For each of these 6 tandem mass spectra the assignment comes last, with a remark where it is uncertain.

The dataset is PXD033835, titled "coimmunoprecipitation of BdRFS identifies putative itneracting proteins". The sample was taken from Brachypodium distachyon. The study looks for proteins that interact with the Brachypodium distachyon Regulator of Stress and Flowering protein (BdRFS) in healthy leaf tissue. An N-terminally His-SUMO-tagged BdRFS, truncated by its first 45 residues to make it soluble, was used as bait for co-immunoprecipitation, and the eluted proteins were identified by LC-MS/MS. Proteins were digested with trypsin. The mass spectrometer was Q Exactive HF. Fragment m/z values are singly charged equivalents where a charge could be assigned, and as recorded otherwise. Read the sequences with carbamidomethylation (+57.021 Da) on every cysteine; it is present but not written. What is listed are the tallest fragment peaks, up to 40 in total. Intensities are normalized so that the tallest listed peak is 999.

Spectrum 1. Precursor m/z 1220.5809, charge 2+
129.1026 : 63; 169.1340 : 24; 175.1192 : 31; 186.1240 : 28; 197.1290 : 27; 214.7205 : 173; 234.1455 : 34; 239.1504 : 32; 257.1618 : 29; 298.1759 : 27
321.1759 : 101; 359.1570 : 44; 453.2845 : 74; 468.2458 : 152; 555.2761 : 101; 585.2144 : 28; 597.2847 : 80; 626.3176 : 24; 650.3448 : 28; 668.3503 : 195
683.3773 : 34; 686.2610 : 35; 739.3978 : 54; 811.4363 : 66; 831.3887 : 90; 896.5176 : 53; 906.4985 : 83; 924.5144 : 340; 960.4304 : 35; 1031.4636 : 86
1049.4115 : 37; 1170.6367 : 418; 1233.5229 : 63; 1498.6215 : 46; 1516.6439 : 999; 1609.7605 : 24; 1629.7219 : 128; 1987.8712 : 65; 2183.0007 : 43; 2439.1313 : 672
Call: GKAPVTQ[+0.9840]QLPGESDAEYAEFSSK (confidence 90%); GKAPVTQQ[+0.9840]LPGESDAEYAEFSSK (confidence 5%)
Backbone bonds with an ion: 14 of 22
Protein match: NAD-dependent epimerase/dehydratase domain-containing protein (LOC100821428, I1IIN2)
Peak identities (first sequence):
m/z 129.1026: y1-18
m/z 169.1340: int PV-28
m/z 186.1240: b2
m/z 197.1290: int PV
m/z 234.1455: y2
m/z 239.1504: b3-18
m/z 257.1618: b3
m/z 298.1759: int PVT
m/z 321.1759: y3
m/z 359.1570: int TQ[+0.9840]Q
m/z 453.2845: b5
m/z 468.2458: y4
m/z 555.2761: int PVTQ[+0.9840]Q
m/z 597.2847: y5
m/z 683.3773: b7
m/z 811.4363: b8
m/z 831.3887: y7
m/z 896.5176: a9
m/z 906.4985: b9-18
m/z 924.5144: b9
m/z 960.4304: y8
m/z 1031.4636: y9
m/z 1233.5229: y11
m/z 1498.6215: y14-18
m/z 1516.6439: y14
m/z 1609.7605: b16
m/z 1629.7219: y15
m/z 1987.8712: y18

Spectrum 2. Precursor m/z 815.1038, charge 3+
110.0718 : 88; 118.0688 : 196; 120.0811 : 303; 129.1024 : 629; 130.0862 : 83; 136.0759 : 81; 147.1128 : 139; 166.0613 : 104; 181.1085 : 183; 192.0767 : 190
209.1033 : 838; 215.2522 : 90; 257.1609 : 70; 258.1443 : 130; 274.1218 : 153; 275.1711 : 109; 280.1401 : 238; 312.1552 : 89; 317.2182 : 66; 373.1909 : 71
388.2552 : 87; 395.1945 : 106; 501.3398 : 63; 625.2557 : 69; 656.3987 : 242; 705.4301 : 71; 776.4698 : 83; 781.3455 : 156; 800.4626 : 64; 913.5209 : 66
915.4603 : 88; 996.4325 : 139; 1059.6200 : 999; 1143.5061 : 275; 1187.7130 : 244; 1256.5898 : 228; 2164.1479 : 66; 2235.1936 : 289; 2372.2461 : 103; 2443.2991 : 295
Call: AHAS[+27.9949]TEGVTNFLKPSVAGFLLQK (confidence 50%); AHAST[+27.9949]EGVTNFLKPSVAGFLLQK (confidence 35%)
Protein match: Phosphoglycerate kinase (LOC100831948, I1HI25)
Peak identities (first sequence):
m/z 110.0718: imm(H)
m/z 120.0811: imm(F)
m/z 129.1024: y1-18
m/z 130.0862: y1-17
m/z 147.1128: y1
m/z 181.1085: a2
m/z 209.1033: b2
m/z 257.1609: y2-18
m/z 258.1443: y2-17
m/z 275.1711: y2
m/z 280.1401: b3
m/z 388.2552: y3
m/z 501.3398: y4
m/z 625.2557: b6
m/z 705.4301: y6
m/z 776.4698: y7
m/z 781.3455: b8
m/z 996.4325: b10
m/z 1059.6200: y10
m/z 1143.5061: b11
m/z 1187.7130: y11
m/z 1256.5898: b12
m/z 2164.1479: y20
m/z 2235.1936: y21
m/z 2372.2461: y22
m/z 2443.2991: parent

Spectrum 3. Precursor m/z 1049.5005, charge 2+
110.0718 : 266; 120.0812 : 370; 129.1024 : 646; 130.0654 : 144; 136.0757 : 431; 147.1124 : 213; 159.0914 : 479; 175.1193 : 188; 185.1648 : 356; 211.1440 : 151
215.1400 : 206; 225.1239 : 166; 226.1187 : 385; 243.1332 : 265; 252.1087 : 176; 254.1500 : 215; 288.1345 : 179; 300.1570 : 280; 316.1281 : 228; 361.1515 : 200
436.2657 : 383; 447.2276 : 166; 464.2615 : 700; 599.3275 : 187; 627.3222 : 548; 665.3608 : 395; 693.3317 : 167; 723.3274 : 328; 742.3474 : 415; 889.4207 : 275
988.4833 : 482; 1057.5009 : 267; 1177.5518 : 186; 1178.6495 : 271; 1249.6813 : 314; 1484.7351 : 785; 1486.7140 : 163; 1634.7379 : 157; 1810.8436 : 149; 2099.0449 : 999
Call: LVGGHYDFVSGK[+27.9949]FDTWEL (confidence 35%)
Peak identities:
m/z 110.0718: imm(H)
m/z 120.0812: imm(F)
m/z 136.0757: imm(Y)
m/z 159.0914: imm(W)
m/z 185.1648: a2
m/z 243.1332: y2-18
m/z 252.1087: int GGH
m/z 288.1345: int TW
m/z 316.1281: int WE
m/z 436.2657: a5
m/z 447.2276: y3
m/z 464.2615: b5
m/z 599.3275: a6
m/z 627.3222: b6
m/z 742.3474: b7
m/z 889.4207: b8
m/z 988.4833: b9
m/z 1057.5009: b10-18
m/z 1634.7379: y13

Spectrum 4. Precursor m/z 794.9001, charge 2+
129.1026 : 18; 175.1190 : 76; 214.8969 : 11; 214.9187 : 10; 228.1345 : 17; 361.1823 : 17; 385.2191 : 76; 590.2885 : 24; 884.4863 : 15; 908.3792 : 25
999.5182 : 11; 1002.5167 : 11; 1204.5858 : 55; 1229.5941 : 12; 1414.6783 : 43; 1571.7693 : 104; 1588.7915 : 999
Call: RLDSIGLEN[+0.9840]TEANR (confidence 90%)
Backbone bonds with an ion: 5 of 13
Protein match: Fructose-bisphosphate aldolase (LOC100836194, I1IN47)
Peak identities:
m/z 175.1190: y1
m/z 385.2191: b3
m/z 590.2885: y5
m/z 884.4863: b8
m/z 999.5182: b9
m/z 1204.5858: y11
m/z 1229.5941: b11
m/z 1414.6783: b13
m/z 1588.7915: parent

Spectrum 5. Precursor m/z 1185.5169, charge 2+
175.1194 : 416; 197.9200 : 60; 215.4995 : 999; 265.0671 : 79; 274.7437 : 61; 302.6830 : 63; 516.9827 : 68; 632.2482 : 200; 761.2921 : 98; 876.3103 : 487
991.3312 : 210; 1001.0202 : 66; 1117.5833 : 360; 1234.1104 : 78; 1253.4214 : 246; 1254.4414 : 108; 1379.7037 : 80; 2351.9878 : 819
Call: CAERDEDDFN[+0.9840]GESETAVLRR (confidence 85%)
Backbone bonds with an ion: 6 of 19
Protein match: Uncharacterized protein (LOC100827723, I1IQE0)
Peak identities:
m/z 175.1194: y1
m/z 632.2482: b5
m/z 761.2921: b6
m/z 876.3103: b7
m/z 991.3312: b8
m/z 1117.5833: y10
m/z 1253.4214: b10
m/z 1379.7037: y12

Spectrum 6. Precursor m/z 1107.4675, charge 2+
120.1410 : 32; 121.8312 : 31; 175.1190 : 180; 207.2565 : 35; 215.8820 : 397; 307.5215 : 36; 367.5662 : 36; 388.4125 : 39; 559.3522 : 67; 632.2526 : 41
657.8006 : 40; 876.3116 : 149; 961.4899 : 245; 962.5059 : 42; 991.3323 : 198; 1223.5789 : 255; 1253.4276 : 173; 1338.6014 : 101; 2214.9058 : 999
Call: CAERDEDDFN[+0.9840]GESETAVLR (confidence 90%)
Backbone bonds with an ion: 6 of 18
Protein match: Uncharacterized protein (LOC100827723, I1IQE0)
Peak identities:
m/z 175.1190: y1
m/z 559.3522: y5
m/z 632.2526: b5
m/z 876.3116: b7
m/z 961.4899: y9
m/z 991.3323: b8
m/z 1223.5789: y11
m/z 1253.4276: b10
m/z 1338.6014: y12